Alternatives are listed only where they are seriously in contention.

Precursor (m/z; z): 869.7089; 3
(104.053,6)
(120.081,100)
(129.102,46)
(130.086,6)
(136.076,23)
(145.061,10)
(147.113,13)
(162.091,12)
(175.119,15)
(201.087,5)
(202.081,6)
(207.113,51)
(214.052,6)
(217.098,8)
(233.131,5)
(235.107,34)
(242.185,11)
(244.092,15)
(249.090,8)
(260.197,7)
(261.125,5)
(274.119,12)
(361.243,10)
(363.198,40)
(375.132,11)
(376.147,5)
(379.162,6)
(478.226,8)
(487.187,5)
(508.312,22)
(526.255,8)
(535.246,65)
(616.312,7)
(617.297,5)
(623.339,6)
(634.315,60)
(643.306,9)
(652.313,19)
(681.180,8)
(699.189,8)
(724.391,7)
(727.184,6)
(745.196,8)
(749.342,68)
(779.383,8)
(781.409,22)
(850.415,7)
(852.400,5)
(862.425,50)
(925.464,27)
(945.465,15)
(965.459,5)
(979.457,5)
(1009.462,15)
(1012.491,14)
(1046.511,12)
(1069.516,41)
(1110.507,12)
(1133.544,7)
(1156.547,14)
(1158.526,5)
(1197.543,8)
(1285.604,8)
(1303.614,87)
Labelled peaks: imm. M (104.05), imm. Y (136.08), y1 (175.12), b2 (242.19), y3 (363.20), int NEM (375.13), y4 (478.23), y5 (535.25), b5 (616.31), y6 (634.32), y7 (749.34), b6 (779.38), b7 (850.42), y8 (862.43), y9-CH4SO (945.47), b8 (979.46), y9 (1009.46), y10-CH4SO (1046.51), y10 (1110.51), y11-CH4SO (1133.54), y11 (1197.54)
Putative peptide: LKNEMYAEDDNSSTM[Oxidation]LDVGDSTR [0.99]
PTMs: oxidation on M15 | Theoretical neutral mass: 2606.1112 Da | Mass error: -2.4 ppm | Intensity explained: 39% | Bond coverage: 15 of 22 | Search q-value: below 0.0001 | Source protein: Transcription initiation factor TFIID subunit 2 (Taf2, Q24325) | Residues: 1110-1132 | Precursor neutral mass: 2606.105 Da | Stretches of unproven order: L1-K2, N3-M5, D9-S12, S21-T22

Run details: The sample originates from Drosophila melanogaster. The protein sample was treated with trypsin for digestion. Instrument = Q Exactive; fragmentation = HCD.